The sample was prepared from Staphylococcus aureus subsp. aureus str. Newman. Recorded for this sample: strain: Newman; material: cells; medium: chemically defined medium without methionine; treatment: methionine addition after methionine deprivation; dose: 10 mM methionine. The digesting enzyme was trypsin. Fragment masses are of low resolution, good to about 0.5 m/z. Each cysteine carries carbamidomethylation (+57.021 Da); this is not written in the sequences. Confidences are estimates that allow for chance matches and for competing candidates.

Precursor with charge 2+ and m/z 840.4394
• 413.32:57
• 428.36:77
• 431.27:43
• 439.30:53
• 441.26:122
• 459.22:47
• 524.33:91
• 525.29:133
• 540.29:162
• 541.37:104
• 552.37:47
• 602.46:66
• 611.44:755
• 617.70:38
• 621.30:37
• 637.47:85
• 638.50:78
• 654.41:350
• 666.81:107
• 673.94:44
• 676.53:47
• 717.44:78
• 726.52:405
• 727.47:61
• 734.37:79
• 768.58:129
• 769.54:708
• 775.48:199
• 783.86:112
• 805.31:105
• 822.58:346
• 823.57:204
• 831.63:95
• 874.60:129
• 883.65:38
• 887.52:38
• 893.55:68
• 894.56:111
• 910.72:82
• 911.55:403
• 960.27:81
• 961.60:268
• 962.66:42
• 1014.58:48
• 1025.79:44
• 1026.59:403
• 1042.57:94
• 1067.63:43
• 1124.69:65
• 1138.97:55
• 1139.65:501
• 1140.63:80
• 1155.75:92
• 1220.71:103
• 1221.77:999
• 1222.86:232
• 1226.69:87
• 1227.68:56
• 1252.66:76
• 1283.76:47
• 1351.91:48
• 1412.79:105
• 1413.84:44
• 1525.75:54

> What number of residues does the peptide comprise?
The peptide is 15 residues long.

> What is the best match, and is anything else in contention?
IDTEPYSVHLAGELK(+8.01)
Estimated probability: 99%
Could also be: -

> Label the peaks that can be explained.
525.29 is y5, 638.50 is y6, 775.48 is y7, 874.60 is y8, 961.60 is y9, 1124.69 is y10, 1221.77 is y11, 611.44 is y11(2+), 726.52 is y13(2+), 783.86 is y14(2+), 459.22 is b4, 1042.57 is b9, 1155.75 is b10, 1226.69 is b11, 1283.76 is b12, 1412.79 is b13, 1525.75 is b14, 602.46 is y11-18(2+), 717.44 is y13-18(2+), 441.26 is b4-18, 887.52 is b8-18, 431.27 is a4, 1014.58 is a9, 831.63 is prec-18(2+), 962.66 is y9 isotope, 1222.86 is y11 isotope, 1227.68 is b11 isotope, 1413.84 is b13 isotope

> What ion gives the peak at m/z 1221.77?
m/z 1221.77 is identified as y11, representing the last 11 residues (PYSVHLAGELK), charge 1+.